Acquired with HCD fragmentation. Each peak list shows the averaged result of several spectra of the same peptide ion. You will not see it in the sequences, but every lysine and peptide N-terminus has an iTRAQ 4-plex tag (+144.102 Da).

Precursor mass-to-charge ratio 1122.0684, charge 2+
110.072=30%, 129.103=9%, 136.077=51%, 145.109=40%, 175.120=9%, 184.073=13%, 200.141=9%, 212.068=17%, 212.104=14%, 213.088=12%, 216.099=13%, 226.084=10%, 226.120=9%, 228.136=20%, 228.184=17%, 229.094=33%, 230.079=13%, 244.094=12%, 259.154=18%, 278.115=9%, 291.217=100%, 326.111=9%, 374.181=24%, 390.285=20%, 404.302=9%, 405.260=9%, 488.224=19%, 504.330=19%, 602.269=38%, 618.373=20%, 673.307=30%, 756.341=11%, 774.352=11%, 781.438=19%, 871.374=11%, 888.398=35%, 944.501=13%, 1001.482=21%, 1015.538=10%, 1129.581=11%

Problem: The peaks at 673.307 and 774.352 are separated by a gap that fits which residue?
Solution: A gap of 101.045 fits threonine (T), residue mass 101.048.

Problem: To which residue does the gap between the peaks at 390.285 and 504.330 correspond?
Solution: The observed gap, 114.045, agrees with the residue mass of asparagine (N), 114.043.

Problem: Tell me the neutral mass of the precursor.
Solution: Neutral mass: 2242.122 Da; formula: (m/z − 1.00728) × 2.

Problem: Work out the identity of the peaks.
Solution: y1 = 291.217 | y2 = 390.285 | y3 = 504.330 | y4 = 618.373 | y5 = 781.438 | y6 = 944.501 | y7 = 1015.538 | y8 = 1129.581 | b1 = 259.154 | b2 = 374.181 | b3 = 488.224 | b4 = 602.269 | b5 = 673.307 | b6 = 774.352 | b7 = 888.398 | b8 = 1001.482 | b6-H2O = 756.341 | b7-NH3 = 871.374 | internal-NI-CO = 200.141 | internal-TN = 216.099 | internal-NI = 228.136 | internal-NN = 229.094 | internal-DN = 230.079 | internal-YN = 278.115 | immonium Y = 136.077 | whole tag = 145.109

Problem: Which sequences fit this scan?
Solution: NDNNATNIINAYYNNVK
Probability correct: 99%
Not ruled out: none close

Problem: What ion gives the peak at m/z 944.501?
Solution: The peak at m/z 944.501 is the ion y6, which here means the last 6 residues (YYNNVK), charge 1+.

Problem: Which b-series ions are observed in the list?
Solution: b1, b2, b3, b4, b5, b6, b7 and b8.

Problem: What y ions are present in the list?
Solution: y1, y2, y3, y4, y5, y6, y7 and y8.